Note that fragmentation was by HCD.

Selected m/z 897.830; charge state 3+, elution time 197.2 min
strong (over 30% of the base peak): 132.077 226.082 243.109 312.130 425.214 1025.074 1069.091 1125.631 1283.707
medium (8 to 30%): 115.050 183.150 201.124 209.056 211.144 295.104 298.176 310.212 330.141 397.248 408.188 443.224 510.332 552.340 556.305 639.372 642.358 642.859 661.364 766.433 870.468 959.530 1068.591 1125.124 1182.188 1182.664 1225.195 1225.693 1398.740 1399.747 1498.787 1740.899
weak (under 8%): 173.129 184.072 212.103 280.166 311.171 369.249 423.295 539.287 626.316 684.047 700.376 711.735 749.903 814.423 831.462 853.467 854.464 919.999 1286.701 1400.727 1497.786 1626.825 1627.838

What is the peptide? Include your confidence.
NQSLLSPLVLEVDPNIQAVRTQEK (confidence 99%)

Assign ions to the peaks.
mz,ion
173.13,internal-SL-CO
183.15,internal-PL-CO
201.12,internal-SL
211.14,internal-PL
212.10,internal-PN
226.08,b2-NH3
243.11,b2
280.17,internal-LSP-H2O
298.18,internal-LSP
310.21,internal-PLV
312.13,b3-H2O
330.14,b3
397.25,internal-SPLV
423.30,internal-PLVL
425.21,b4-H2O
443.22,b4
539.29,b5-NH3
552.34,internal-PLVLE
556.31,b5
626.32,b6-NH3
642.36,y11^2
642.86,y11^2+i
661.36,y5
831.46,y7
853.47,b8
870.47,y15^2
920.00,y16^2
959.53,y8
1025.07,y18^2
1068.59,y19^2
1069.09,y19^2+i
1125.12,y20^2
1125.63,y20^2+i
1225.20,y22^2
1225.69,y22^2+i
1283.71,y11
1398.74,y12
1399.75,y12+i
1497.79,y13
1498.79,y13+i
1626.83,y14
1627.84,y14+i